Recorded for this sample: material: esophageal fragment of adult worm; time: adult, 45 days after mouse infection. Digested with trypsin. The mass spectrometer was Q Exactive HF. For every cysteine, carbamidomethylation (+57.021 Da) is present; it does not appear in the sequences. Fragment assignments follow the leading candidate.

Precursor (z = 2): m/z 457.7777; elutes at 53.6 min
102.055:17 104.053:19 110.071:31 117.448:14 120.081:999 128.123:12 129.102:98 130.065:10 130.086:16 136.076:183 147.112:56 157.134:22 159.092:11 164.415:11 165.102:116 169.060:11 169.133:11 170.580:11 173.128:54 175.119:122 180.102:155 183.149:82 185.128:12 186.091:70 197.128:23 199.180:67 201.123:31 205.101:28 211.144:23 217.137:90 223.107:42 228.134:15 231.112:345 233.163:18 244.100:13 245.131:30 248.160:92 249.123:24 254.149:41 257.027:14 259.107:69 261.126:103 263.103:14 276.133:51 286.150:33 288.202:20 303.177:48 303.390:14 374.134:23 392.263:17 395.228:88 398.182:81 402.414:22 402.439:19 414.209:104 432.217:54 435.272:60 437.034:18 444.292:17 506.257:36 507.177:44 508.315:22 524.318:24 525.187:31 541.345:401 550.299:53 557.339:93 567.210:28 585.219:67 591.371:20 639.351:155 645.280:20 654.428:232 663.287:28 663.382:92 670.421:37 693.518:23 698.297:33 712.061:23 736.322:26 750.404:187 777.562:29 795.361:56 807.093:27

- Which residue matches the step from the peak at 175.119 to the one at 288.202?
  Peak-to-peak difference 113.083; matches leucine or isoleucine (L/I), residue mass 113.084.

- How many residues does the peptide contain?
  The peptide has 8 residues.

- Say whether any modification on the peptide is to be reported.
  Yes, the peptide carries oxidation on M2.

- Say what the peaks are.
  - imm. M, 104.053
- y1, 175.119
- b2-CH4SO, 197.128
- b2, 261.126
- y2, 288.202
- y4, 444.292
- y5-NH3, 524.318
- y5, 541.345
- y6, 654.428

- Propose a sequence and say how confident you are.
  1. LM(+15.99)LPGVLR - 99%

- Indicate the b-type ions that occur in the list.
  b2.

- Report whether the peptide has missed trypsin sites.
  Count: 0.

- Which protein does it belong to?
  PUA domain-containing protein (A0A5K4EFY9), residues 299 to 306; the same sequence is also encoded elsewhere (other genes: 1).

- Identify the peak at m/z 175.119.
  Ion: y1. m/z: 175.119. Corresponds to the last residue (R), charge 1+.